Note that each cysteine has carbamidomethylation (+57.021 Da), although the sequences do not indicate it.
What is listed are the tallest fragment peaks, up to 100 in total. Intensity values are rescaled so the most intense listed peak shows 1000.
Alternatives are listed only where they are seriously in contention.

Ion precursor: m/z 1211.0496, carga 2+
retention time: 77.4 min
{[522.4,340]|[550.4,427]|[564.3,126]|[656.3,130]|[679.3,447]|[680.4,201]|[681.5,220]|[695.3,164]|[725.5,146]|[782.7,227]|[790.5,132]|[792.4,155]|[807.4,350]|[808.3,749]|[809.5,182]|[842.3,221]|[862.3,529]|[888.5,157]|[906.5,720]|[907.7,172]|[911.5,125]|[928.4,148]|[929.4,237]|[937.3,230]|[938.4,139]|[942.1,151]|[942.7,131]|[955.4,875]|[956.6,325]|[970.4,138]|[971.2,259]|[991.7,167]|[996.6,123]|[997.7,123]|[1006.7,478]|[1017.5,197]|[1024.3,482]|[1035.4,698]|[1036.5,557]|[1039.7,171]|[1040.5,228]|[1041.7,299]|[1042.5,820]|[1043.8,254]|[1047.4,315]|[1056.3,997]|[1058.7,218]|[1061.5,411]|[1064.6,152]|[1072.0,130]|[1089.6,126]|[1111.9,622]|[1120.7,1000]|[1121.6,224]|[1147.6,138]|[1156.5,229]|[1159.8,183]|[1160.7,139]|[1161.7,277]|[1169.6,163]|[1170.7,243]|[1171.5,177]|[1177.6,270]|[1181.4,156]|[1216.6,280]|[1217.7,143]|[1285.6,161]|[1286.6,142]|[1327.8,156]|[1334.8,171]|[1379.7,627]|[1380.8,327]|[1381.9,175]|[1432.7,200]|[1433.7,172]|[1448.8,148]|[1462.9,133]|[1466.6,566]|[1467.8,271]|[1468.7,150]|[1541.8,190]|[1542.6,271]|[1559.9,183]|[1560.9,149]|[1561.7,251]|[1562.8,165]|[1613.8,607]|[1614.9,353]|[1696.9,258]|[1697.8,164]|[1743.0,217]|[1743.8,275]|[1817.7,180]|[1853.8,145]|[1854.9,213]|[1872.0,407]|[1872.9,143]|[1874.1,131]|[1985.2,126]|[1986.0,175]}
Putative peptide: GLEHLEEFSYPKEHGEEVEY
Match confidence: 99%
Alternatives: none
Monoisotopic mass: 2420.0808 Da; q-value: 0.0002; Organism: Schizosaccharomyces pombe; Precursor neutral mass: 2420.085 Da
Assigned peaks: 550.4: b5, 679.3: b6, 680.4: b6+i, 725.5: y6, 807.4: y13^2, 808.3: b7, 809.5: b7+i, 862.3: y7, 937.3: b8-18, 938.4: b8-18+i, 955.4: b8, 1006.7: b17^2, 1024.3: b9-18, 1042.5: b9, 1056.3: b18^2, 1061.5: y17^2, 1120.7: b19^2, 1216.6: y10, 1217.7: y10+i, 1379.7: y11, 1380.8: y11+i, 1466.6: y12, 1467.8: y12+i, 1541.8: b13-18, 1542.6: b13-17, 1559.9: b13, 1560.9: b13+i, 1613.8: y13, 1614.9: y13+i, 1696.9: b14, 1697.8: b14+i, 1853.8: y15-18, 1872.0: y15, 1872.9: y15+i

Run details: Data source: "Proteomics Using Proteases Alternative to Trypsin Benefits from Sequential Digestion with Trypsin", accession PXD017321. Organism of origin: Schizosaccharomyces pombe OY26. Sample details: strain: oy26; material: whole cell lysate; extract: in-gel digest with AspN. Digestion: Asp-N. Note that the data were acquired on LTQ Orbitrap Elite with CID fragmentation. MS2 resolution: low (0.5 m/z tolerance).